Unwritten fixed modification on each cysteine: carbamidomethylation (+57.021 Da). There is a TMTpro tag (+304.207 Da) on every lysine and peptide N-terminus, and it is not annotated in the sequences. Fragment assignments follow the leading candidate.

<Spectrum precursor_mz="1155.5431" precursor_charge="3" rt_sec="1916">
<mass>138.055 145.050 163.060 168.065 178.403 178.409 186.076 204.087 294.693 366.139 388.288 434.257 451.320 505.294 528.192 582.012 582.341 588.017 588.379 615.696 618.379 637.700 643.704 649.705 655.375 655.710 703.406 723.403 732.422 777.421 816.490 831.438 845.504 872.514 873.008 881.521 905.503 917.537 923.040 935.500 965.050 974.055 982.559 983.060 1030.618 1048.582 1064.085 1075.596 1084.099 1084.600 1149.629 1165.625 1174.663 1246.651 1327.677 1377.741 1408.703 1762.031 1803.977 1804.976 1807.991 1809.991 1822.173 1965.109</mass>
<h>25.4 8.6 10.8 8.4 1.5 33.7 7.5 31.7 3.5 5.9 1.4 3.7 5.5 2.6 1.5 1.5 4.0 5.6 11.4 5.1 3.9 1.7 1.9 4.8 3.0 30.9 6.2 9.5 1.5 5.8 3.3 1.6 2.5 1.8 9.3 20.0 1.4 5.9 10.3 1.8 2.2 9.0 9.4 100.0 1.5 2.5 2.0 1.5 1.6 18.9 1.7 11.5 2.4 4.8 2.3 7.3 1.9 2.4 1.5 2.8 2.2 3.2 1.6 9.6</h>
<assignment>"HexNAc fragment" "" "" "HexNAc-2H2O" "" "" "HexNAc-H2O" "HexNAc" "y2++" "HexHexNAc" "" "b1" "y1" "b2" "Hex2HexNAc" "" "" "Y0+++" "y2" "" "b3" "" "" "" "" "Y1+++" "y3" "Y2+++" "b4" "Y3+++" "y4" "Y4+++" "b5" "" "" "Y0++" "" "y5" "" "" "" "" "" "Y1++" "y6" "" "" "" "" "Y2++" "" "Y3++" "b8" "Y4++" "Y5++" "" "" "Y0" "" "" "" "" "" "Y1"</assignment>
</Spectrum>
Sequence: EAIN[Glycan:HexNAc2Hex8]ITLDHK
Confidence in the match: very likely, 90%
Also possible: n/a
Molecular formula: C130[13C]14H240N18[15N]4O73 | Backbone bonds with an ion: 9 of 9 | From protein: Procollagen-lysine,2-oxoglutarate 5-dioxygenase 2 (PLOD2, O00469) | Residues: 206-215 | Organism: Homo sapiens | Neutral mass: 3463.607 Da

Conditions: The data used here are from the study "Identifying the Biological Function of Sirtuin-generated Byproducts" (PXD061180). Derived from Homo sapiens. Sample conditions: strain: HCT116; material: cell lysate; extract: soluble fraction after 48-58 °C heat gradient; multiplexed treatments: water control, O-acetyl-ADP-ribose, ADP-ribose, nicotinamide, NAD, AMP (1 mM each). Digestion protease: trypsin. The mass spectrometer used was Orbitrap Fusion Lumos, with HCD as the fragmentation method.